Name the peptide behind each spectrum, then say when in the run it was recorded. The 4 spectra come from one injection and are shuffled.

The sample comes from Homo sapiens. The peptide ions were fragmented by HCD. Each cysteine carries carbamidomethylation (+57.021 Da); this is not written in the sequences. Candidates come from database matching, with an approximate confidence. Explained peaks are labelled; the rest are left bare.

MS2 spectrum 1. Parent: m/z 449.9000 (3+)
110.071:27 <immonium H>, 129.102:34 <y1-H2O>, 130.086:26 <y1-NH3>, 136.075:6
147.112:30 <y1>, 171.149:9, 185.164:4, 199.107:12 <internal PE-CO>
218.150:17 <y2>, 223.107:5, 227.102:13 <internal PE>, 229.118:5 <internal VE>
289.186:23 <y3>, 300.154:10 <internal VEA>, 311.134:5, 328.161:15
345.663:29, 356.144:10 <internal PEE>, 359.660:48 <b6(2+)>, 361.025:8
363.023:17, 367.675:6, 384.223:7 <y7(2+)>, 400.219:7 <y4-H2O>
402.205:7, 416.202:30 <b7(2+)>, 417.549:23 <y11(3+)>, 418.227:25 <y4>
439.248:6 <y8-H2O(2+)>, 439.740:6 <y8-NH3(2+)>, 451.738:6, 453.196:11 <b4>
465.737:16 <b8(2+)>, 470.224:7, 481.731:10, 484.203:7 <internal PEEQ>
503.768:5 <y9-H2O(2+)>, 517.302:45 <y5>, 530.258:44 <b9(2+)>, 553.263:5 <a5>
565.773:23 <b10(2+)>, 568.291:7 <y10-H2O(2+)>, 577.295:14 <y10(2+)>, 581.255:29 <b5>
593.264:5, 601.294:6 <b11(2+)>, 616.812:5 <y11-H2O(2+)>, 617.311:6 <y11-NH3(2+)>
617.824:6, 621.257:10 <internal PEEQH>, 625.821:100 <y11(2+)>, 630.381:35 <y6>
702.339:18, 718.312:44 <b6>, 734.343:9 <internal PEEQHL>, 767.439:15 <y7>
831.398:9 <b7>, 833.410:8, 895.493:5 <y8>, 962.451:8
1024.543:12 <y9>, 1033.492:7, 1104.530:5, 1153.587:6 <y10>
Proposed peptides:
1) PPEEQHLVEAAK (high)
Elution time: 29.1 minutes

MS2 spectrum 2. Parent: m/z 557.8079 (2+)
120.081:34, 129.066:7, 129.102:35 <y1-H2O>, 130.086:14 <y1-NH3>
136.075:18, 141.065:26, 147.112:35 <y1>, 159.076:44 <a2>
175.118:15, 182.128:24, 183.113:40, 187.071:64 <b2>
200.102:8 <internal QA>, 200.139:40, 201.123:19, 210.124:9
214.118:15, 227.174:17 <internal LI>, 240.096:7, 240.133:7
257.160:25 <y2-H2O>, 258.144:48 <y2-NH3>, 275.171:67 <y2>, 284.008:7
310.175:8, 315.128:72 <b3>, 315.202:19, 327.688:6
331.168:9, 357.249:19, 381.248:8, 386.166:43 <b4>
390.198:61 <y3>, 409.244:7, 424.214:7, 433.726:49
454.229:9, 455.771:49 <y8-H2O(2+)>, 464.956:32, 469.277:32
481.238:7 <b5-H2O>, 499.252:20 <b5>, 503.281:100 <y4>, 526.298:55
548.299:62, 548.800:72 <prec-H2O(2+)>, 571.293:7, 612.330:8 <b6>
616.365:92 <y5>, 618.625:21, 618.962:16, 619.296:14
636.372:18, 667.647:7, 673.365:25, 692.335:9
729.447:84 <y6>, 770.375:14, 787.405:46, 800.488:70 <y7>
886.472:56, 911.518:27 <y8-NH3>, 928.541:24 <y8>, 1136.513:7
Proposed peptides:
1) GEQALIIDQK (high)
Elution time: 32.6 minutes

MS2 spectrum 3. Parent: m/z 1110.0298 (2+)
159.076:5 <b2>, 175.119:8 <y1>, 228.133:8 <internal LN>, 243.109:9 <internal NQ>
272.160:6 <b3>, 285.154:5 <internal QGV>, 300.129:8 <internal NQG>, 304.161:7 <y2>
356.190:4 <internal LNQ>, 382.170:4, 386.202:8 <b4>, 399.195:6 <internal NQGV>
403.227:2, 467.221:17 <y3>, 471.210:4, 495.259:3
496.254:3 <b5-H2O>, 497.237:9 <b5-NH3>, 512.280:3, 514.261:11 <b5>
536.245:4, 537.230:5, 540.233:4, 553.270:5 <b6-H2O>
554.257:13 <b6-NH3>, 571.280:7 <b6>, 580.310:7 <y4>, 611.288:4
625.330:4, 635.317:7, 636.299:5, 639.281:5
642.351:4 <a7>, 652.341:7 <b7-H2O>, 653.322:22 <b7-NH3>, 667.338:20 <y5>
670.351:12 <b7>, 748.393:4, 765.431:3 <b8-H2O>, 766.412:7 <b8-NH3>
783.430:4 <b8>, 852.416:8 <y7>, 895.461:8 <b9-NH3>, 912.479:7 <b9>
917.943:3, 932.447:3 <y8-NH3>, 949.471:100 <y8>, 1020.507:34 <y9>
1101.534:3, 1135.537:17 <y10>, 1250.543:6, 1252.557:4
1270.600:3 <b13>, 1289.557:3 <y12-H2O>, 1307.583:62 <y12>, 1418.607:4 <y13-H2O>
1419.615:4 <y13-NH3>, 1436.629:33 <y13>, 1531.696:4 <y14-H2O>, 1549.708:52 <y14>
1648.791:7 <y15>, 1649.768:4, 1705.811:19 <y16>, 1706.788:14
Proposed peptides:
1) SALNQGVLEGDDAPGQSLYER (high)
Elution time: 39.7 minutes

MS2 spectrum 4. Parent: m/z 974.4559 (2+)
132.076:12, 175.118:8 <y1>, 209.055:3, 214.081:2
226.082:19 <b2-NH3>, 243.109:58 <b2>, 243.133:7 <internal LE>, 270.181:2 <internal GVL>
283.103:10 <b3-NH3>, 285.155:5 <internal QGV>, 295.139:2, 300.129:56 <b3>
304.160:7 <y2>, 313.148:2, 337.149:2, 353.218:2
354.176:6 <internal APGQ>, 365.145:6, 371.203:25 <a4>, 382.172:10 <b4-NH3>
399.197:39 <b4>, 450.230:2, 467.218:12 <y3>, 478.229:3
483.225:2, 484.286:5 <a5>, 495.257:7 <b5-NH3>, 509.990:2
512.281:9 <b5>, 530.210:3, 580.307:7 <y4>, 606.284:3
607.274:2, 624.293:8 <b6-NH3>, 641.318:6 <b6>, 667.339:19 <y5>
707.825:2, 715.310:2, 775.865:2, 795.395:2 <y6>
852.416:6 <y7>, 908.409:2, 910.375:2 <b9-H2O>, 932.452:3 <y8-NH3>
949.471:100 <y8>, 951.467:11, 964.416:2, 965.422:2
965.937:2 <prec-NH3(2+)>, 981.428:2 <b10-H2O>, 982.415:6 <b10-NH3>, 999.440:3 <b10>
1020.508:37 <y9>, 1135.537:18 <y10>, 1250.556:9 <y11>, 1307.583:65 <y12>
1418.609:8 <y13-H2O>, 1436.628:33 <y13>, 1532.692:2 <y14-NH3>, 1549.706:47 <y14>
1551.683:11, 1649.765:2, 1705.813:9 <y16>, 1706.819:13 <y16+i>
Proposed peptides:
1) NQGVLEGDDAPGQSLYER (high)
Elution time: 36.5 minutes